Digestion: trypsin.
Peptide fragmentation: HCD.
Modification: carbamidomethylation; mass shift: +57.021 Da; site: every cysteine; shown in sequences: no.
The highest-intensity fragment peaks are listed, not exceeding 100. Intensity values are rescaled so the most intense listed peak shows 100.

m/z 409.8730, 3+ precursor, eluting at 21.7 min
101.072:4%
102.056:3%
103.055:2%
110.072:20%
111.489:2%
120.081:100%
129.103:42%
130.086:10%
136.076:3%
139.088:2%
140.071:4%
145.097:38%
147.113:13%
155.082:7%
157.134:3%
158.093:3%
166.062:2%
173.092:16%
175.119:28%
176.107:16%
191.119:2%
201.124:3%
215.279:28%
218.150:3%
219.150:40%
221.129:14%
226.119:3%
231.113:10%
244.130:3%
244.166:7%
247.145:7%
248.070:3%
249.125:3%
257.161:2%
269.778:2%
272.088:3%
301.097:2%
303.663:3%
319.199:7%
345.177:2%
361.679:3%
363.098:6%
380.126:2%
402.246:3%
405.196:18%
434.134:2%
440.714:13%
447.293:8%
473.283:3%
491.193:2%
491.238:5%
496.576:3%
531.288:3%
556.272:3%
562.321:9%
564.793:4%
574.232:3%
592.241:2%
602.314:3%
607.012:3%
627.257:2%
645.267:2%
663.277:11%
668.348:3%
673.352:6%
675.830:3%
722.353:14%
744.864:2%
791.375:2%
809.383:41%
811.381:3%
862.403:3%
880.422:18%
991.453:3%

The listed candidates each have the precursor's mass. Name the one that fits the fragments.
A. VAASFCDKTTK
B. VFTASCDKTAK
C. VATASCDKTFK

VFTASCDKTAK, choice B. Matches (b and y ions) = 1 for A, 13 for B and 1 for C.

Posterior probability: 0.99
Peak assignments: y1+ +K 147.113; y2+ +A 218.150; y3+ +T 319.199; y4+ +K 447.293; y5+ +D 562.321; y6+ +C 722.353; y6++ 361.679; y7+ +S 809.383; y7++ 405.196; y8+ +A 880.422; y8++ 440.714; y9++ +T 491.238; b2+ +VF 247.145; y1-H2O+ 129.103; y1-NH3+ 130.086; y2-NH3+ 201.124; y7-H2O+ 791.375; y8-H2O+ 862.403; a2+ 219.150; TA-CO internal 145.097; TA-H2O internal 155.082; TA internal 173.092; FT-CO internal 221.129; FT-H2O internal 231.113; DK internal 244.130; SC internal 248.070; FT internal 249.125; DKT internal 345.177; SCD internal 363.098; ASCD internal 434.134; SCDK internal 491.193; F immonium 120.081